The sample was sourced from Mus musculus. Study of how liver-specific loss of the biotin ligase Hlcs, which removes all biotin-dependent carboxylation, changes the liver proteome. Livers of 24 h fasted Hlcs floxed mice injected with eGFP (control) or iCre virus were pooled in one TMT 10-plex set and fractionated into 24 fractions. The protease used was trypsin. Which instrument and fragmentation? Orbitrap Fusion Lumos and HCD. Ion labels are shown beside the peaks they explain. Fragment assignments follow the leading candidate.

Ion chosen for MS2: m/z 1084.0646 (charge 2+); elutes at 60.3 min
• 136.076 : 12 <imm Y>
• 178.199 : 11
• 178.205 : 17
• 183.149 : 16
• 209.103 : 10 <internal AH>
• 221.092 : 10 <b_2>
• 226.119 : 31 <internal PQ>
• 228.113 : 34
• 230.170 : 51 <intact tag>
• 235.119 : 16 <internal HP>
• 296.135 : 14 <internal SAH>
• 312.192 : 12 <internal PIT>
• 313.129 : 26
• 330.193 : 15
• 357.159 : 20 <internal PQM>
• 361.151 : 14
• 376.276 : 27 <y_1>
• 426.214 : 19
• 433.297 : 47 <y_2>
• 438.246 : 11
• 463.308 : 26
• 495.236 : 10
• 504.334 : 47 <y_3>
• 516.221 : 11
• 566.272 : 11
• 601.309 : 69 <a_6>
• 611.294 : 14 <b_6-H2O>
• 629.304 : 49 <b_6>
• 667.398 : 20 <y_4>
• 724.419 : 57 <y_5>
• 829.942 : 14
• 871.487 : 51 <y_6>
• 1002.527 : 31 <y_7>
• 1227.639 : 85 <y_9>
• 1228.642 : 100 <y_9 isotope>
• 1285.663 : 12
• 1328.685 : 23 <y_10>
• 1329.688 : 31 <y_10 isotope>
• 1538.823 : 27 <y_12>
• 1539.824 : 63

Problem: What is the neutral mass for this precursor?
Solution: 2166.115 Da; that is (m/z − 1.00728) times 2.

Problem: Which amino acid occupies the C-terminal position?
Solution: K, lysine.

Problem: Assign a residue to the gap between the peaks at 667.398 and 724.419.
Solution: The separation is 57.021, consistent with glycine (G) at residue mass 57.021.

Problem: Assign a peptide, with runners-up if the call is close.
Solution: YGLSAHPITPQMFGYAGK(tmt) - very strong

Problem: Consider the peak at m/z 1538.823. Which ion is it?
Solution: The signal at m/z 1538.823 corresponds to y_12, namely the last 12 residues (PITPQMFGYAGK), charge 1+.